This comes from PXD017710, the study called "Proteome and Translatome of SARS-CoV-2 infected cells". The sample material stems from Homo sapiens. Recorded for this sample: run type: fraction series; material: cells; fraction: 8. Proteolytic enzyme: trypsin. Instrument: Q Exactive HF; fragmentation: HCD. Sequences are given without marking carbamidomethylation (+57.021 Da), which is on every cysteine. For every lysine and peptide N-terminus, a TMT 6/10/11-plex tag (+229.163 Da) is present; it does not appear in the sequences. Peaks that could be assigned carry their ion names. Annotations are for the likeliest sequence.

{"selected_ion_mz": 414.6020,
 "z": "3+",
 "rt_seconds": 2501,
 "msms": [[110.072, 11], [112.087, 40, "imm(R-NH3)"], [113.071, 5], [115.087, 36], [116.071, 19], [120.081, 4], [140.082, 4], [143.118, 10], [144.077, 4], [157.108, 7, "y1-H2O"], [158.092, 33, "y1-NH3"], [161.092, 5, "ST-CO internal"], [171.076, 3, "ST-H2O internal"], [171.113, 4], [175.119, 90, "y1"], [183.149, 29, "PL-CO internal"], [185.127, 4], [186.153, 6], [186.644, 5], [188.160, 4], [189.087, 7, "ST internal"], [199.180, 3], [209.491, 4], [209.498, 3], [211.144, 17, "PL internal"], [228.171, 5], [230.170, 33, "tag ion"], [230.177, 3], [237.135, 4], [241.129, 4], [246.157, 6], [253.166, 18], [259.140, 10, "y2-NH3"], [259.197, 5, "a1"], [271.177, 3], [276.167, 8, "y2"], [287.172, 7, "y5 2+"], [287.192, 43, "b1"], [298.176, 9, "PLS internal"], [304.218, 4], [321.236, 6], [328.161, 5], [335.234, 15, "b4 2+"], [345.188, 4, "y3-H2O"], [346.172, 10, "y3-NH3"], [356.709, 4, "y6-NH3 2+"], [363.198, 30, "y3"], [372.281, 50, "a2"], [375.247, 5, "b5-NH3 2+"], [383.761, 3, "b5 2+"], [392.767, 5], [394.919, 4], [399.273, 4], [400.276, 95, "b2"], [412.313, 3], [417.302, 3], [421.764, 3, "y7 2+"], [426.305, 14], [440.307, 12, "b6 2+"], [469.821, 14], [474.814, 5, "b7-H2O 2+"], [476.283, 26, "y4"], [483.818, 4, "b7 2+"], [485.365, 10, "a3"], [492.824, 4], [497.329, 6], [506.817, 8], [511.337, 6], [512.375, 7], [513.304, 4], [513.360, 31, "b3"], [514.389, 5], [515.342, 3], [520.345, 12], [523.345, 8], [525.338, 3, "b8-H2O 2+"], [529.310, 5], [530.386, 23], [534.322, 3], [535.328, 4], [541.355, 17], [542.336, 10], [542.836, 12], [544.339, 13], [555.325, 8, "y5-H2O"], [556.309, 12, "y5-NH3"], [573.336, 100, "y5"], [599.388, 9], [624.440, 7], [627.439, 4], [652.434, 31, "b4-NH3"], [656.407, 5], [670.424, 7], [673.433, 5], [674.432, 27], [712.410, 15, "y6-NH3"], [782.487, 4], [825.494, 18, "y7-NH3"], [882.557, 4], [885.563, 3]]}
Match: GILRPLSTR
Match probability: 99%
Next best: n/a
Molecular formula: C52[13C]4H101N16[15N]O14
Explained intensity: 65%
Bond coverage: 8 of 8
Protein match: Nucleolar complex protein 2 homolog (NOC2L, Q9Y3T9)
Residues: 685-693
Organism: Homo sapiens
Neutral mass: 1240.784 Da
Order taken from the database: none